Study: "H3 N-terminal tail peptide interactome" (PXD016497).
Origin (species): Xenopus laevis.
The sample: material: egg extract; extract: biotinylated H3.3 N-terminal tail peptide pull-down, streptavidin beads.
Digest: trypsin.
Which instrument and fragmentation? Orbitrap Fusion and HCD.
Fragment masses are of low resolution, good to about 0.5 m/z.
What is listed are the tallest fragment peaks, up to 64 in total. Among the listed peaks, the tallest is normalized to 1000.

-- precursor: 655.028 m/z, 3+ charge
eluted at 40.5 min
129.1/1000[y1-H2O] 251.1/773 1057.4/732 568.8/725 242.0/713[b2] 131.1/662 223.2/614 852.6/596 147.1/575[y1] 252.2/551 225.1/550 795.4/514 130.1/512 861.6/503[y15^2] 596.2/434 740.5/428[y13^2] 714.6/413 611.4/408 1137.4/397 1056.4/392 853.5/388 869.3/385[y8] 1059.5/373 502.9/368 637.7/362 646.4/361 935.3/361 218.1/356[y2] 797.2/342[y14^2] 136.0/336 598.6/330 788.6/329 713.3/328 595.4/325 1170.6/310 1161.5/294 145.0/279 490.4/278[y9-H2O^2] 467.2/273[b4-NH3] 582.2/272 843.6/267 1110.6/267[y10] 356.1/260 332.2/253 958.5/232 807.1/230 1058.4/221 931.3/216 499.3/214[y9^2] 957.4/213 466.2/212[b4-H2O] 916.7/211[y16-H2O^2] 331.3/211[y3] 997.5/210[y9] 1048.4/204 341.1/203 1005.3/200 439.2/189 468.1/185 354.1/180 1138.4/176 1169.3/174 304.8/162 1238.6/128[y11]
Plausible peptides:
- LQQNLQQIQHSTNVLAK: 99%
Mods: none | Molecular formula: C84H143N27O27 | Calculated monoisotopic mass: 1962.0647 Da | Explained intensity: 27% | Observed mass: 1962.062 Da